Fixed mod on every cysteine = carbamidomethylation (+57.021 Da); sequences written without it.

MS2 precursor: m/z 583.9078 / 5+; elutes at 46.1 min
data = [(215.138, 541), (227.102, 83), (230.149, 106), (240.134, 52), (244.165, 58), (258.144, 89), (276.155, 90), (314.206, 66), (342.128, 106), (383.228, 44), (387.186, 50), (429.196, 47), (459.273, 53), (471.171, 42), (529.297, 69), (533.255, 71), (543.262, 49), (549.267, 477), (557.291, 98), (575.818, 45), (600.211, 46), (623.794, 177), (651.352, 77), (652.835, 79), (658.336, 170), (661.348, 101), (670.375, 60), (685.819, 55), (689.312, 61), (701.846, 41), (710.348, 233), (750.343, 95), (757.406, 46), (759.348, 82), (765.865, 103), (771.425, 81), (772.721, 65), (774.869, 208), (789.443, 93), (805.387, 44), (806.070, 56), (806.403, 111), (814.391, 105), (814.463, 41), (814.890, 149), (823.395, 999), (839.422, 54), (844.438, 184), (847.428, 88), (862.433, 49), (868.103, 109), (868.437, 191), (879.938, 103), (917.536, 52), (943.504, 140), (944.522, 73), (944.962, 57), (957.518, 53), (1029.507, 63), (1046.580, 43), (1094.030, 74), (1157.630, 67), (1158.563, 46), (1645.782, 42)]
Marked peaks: 276.155 y(2) +EK, 533.255 y(4) +QE, 661.348 y(5) +K, 789.443 y(6) +K, 917.536 y(7) +K, 459.273 y(7)++, 1046.580 y(8) +E, 652.835 y(10)++ +EE, 710.348 y(11)++ +D, 774.869 y(12)++ +E, 1645.782 y(13) +P, 823.395 y(13)++, 549.267 y(13)+++, 879.938 y(14)++ +L, 1029.507 y(17)++ +GLE, 1094.030 y(18)++ +E, 806.070 y(20)+++ +TK, 868.103 y(22)+++ +SV, 215.138 b(2) +TL, 314.206 b(3) +V, 1157.630 b(11), 258.144 y(2)-H2O, 387.186 y(3)-H2O, 771.425 y(6)-H2O, 765.865 y(12)-H2O++, 814.391 y(13)-H2O++, 814.890 y(13)-NH3++, 383.228 b(4)-H2O, 862.433 b(16)-NH3++, 227.102 int. PE, 230.149 int. TK, 342.128 int. PED, 429.196 int. EGLE, 471.171 int. PEDE, 600.211 int. PEDEE, 806.403 y(20)+++ isotope, 868.437 y(22)+++ isotope
Proposed peptides:
1. TLVSVTKEGLELPEDEEEKKKQEEK [0.99]
Modified residues: none
Chemical formula: C125H211N31O48
Monoisotopic mass: 2914.5023 Da
Matched intensity: 71%
Protein's organism: Homo sapiens
Observed mass: 2914.503 Da

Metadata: This one is from Homo sapiens. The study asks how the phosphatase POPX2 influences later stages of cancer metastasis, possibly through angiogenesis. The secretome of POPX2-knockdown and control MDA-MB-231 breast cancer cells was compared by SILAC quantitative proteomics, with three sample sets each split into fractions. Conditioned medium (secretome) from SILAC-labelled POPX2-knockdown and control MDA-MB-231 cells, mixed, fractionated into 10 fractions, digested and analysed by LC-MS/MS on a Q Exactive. Recorded for this sample: strain: MDA-MB-231; material: conditioned medium (secretome); method: SILAC, Q Exactive. Protein cleavage by trypsin. Fragmentation technique: HCD.